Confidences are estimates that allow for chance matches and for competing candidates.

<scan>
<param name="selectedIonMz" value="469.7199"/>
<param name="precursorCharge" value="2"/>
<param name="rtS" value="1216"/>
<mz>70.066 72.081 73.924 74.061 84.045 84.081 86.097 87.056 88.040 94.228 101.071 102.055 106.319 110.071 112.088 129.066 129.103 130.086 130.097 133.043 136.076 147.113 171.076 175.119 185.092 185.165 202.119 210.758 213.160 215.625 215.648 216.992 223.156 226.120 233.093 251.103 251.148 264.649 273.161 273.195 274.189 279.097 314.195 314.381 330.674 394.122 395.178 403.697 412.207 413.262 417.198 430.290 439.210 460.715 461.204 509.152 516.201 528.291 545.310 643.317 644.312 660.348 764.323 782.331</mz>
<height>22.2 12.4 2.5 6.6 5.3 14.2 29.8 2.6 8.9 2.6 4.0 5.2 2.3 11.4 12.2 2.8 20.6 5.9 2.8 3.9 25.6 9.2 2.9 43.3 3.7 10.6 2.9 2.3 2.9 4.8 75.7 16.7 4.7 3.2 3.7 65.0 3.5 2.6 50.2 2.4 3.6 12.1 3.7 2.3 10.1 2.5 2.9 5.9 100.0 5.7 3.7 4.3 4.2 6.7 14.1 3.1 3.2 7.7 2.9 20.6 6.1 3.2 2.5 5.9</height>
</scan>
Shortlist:
1. DYDDVRR | very likely
PTMs: none
Elemental formula: C38H59N13O15
Calculated mass: 937.4254 Da
Precursor mass error: -0.1 ppm
Cleavages seen: 5 of 6
Residues whose order the peaks leave open: V5-R6
Annotation: y1+ (175.119), y3+ (430.290), y4+ (545.310), y4++ (273.161), y5+ (660.348), y5++ (330.674), y6++ (412.207), b2+ (279.097), b3+ (394.122), b4+ (509.152), b6+ (764.323), y2-NH3+ (314.195), y3-NH3+ (413.262), y4-NH3+ (528.291), y4-NH3++ (264.649), y5-NH3+ (643.317), y6-NH3++ (403.697), a1+ (88.040), a2+ (251.103), prec-H2O++ (460.715), prec-NH3++ (461.204), V immonium (72.081), R-NH3 immonium (112.088), Y immonium (136.076)

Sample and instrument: Enzyme: trypsin. The instrument was Q Exactive HF-X, and the fragmentation method was HCD.